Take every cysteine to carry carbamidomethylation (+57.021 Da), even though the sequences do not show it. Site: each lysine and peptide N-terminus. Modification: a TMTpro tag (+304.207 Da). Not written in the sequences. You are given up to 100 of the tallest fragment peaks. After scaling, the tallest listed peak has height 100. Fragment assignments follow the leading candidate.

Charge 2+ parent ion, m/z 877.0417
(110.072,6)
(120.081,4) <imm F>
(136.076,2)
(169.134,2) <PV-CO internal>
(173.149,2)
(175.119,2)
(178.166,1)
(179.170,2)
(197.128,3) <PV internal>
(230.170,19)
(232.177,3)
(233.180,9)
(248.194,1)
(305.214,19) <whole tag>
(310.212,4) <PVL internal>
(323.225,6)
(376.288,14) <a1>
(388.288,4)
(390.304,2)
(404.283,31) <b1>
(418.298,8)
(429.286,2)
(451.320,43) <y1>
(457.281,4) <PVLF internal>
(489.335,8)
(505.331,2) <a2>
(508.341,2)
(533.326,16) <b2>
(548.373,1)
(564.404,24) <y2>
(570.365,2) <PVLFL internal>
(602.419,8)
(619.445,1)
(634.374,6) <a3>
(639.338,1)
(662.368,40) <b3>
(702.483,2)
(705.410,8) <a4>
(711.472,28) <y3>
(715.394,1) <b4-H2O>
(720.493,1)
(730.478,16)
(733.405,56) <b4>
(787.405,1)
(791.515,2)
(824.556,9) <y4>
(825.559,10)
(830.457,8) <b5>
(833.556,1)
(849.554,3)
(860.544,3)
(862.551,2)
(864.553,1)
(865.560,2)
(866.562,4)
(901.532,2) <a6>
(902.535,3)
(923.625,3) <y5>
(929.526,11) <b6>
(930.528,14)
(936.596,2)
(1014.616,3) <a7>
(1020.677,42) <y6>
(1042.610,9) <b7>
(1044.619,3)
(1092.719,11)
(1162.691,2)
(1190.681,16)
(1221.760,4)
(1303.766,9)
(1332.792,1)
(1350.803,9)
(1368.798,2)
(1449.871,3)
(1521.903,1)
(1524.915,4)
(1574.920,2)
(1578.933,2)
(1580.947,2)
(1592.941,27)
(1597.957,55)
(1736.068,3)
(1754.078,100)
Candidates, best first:
- VEEAPVLFLK	almost certain, 99%
Mods: only the fixed ones | Theoretical neutral mass: 1752.0683 Da | Error: +0.3 ppm | Intensity explained: 49% | Bonds covered: 9 of 9 | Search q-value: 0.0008 | Protein's organism: Python bivittatus

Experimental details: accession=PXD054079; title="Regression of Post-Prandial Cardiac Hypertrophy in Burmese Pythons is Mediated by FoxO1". Species sampled: Python bivittatus. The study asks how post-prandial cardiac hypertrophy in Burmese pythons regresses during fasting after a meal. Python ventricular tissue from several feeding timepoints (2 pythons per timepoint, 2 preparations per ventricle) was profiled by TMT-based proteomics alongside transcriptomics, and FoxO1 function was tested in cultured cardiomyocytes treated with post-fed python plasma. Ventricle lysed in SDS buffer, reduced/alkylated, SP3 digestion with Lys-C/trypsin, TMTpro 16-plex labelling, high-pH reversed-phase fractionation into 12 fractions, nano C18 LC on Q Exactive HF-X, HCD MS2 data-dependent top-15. Sample conditions: material: heart ventricle tissue; mixed: pooled feeding timepoints (TMT multiplex). Digestion enzyme: trypsin. MS instrument: Q Exactive HF-X. Note that fragments of known charge are reported as if singly charged.